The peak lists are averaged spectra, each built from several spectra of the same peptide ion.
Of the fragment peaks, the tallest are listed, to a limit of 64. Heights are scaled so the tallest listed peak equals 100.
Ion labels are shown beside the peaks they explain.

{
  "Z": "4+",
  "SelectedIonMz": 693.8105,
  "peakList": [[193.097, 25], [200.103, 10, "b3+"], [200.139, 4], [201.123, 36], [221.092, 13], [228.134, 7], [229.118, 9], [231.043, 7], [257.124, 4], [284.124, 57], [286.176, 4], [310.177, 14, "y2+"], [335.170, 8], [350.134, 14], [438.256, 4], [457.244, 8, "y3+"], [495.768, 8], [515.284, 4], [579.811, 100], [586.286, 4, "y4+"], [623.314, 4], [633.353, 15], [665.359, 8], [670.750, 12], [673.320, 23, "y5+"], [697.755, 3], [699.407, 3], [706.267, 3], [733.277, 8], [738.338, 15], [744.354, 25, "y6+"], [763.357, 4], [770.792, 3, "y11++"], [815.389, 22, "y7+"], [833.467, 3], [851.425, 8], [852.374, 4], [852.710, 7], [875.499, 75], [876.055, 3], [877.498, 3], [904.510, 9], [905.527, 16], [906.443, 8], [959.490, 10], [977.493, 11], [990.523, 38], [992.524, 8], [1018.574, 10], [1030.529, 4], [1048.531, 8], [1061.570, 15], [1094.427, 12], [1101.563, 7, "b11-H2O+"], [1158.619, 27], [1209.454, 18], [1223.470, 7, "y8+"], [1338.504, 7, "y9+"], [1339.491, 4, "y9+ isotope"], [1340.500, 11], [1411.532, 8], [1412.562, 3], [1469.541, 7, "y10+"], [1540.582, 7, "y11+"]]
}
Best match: AAGYELGKDITLAMDC(+305.07)AASEFYK
Estimated probability: 99%
Chemical formula: C119H182N28O42S3 | Matched intensity: 17% | Bond coverage: 11 of 22 | Protein match: Enolase (eno, P0A6P9) | Order taken from the database: A1-G3, Y4-L12, Y22-K23

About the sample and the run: Material from Escherichia coli was analysed. Fragmentation was carried out by HCD.